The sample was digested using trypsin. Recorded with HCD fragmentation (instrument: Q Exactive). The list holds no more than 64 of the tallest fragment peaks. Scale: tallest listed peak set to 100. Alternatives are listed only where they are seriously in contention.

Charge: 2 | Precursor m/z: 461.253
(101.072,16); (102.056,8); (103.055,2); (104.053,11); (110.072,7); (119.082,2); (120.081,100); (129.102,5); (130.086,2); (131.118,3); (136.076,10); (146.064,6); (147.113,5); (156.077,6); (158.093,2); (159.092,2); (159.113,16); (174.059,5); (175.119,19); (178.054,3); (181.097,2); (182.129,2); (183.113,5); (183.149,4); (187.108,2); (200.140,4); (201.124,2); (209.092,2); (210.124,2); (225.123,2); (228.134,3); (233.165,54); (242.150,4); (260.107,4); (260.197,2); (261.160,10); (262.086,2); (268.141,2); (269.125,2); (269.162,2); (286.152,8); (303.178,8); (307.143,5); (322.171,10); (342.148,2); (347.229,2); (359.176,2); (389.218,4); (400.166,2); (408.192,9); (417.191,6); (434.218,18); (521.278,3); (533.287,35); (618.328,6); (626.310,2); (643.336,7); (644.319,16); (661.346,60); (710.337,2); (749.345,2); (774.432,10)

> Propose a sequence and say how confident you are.
FLQVMQR (firm)

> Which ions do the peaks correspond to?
{"101.072": "Imm-Q", "104.053": "Imm-M", "120.081": "Imm-F", "158.093": "y1-NH3", "175.119": "y1", "200.140": "int QV-CO", "228.134": "int QV", "233.165": "a2", "242.150": "int LQ", "260.107": "int MQ", "261.160": "b2", "286.152": "y2-NH3", "303.178": "y2", "359.176": "int QVM", "389.218": "b3", "417.191": "y3-NH3", "434.218": "y3", "533.287": "y4", "644.319": "y5-NH3", "661.346": "y5", "774.432": "y6"}

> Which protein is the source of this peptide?
40S ribosomal protein S15a (BOX15_Mlig018373g1, A0A267GXZ8), residues 46 to 52; number of other genes with the same peptide: 2.

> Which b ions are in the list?
b2 and b3.